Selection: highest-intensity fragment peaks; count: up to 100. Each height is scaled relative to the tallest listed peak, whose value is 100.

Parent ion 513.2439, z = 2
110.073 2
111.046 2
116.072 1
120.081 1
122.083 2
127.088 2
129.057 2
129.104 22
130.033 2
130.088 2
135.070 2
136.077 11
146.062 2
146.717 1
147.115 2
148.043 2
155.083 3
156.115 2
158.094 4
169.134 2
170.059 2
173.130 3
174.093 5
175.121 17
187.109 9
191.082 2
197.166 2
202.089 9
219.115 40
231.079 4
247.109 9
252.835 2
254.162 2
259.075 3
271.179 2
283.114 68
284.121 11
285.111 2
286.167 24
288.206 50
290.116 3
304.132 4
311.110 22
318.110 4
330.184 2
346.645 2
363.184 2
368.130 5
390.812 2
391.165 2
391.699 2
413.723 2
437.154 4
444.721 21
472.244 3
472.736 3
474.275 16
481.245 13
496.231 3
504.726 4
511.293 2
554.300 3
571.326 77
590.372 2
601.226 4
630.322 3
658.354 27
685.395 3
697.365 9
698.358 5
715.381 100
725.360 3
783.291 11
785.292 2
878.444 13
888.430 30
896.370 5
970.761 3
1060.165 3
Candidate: M[Oxidation]YGSPGELR
Confidence: 0.99
Mods: oxidation on M1; Molecular formula: C43H68N12O15S; Calculated monoisotopic mass: 1024.4648 Da; Mass error: +8.2 ppm; Explained intensity: 65%; Backbone bonds with an ion: 7 of 8; Precursor neutral mass: 1024.473 Da; Stretches of unproven order: G6-E7
Peak labels: 715.381 y7, 571.326 y5, 283.114 a2, 288.206 y2, 658.354 y6, 286.167 y5 2+, 311.110 b2, 175.121 y1, 474.275 y4, 481.245 precursor-CH4SO 2+, 878.444 y8, 136.077 Imm-Y, 247.109 b2-CH4SO, 697.365 y7-H2O, 368.130 b3, 698.358 y7-NH3, 304.132 b3-CH4SO, 437.154 b4-H2O, 158.094 y1-NH3, 504.726 precursor-NH3 2+, 554.300 y5-NH3, 155.083 int PG, 271.179 y2-NH3, 391.165 b4-CH4SO, 127.088 int PG-CO

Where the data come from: The material is from Homo sapiens. Which fragmentation method? HCD.